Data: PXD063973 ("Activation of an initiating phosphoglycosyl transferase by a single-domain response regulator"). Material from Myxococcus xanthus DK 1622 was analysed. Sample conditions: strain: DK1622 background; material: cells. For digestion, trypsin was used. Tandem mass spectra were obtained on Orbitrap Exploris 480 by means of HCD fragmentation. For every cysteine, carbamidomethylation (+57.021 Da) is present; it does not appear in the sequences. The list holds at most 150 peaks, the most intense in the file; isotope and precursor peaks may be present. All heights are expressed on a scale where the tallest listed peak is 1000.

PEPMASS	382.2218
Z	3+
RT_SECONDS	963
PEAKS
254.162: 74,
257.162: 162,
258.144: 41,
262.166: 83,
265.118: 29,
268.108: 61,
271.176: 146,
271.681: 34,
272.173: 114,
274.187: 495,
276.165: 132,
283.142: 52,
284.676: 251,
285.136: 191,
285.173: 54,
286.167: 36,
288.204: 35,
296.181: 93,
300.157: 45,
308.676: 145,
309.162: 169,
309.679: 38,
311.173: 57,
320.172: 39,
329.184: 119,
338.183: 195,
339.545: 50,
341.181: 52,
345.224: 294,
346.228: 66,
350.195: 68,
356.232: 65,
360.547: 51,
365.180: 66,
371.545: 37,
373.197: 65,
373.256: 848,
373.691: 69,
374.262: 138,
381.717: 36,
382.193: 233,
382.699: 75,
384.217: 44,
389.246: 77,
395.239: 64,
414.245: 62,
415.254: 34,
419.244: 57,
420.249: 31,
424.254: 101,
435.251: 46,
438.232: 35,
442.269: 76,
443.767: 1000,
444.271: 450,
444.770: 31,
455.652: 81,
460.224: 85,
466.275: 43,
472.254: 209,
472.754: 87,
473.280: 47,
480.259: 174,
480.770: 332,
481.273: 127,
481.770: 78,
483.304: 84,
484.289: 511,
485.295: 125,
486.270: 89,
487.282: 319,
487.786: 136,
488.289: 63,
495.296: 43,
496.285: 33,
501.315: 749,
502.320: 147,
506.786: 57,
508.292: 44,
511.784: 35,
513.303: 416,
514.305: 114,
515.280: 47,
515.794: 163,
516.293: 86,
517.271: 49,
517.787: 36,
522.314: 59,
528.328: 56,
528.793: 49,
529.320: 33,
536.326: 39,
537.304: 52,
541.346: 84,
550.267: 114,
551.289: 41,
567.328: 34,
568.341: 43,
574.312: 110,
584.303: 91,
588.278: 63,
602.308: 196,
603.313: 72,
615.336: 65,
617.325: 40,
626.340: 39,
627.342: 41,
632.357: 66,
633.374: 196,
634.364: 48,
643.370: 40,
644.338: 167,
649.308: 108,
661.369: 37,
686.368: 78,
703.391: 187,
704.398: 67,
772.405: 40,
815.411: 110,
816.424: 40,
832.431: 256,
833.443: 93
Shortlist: {"ALKEAMQVVR": "secure"}
Modified residues: none
Elemental formula: C49H89N15O14S
Theoretical neutral mass: 1143.6434 Da
Intensity explained: 44%
Bonds covered: 8 of 9
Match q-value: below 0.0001
From protein: Peptidase homolog, M20 family (MXAN_0255, Q1DFN7)
Organism: Myxococcus xanthus
Measured neutral mass: 1143.644 Da
Residues whose order the peaks leave open: V9-R10
Interpreted peaks: 274.187 y2, 373.256 y3, 501.315 y4, 632.357 y5, 703.391 y6, 832.431 y7, 480.770 y8 2+, 537.304 y9 2+, 442.269 b4, 513.303 b5, 644.338 b6, 772.405 b7, 257.162 y2-NH3, 356.232 y3-NH3, 483.304 y4-H2O, 484.289 y4-NH3, 615.336 y5-NH3, 686.368 y6-NH3, 815.411 y7-NH3, 472.254 y8-NH3 2+, 528.793 y9-NH3 2+, 424.254 b4-H2O, 495.296 b5-H2O, 496.285 b5-NH3, 626.340 b6-H2O, 258.144 int(KE), 311.173 int(KEA-H2O), 329.184 int(KEA), 460.224 int(KEAM), 374.262 y3 isotope, 472.754 y8-NH3 2+ isotope, 481.273 y8 2+ isotope, 481.770 y8 2+ 2nd isotope, 485.295 y4-NH3 isotope, 502.320 y4 isotope, 514.305 b5 isotope, 704.398 y6 isotope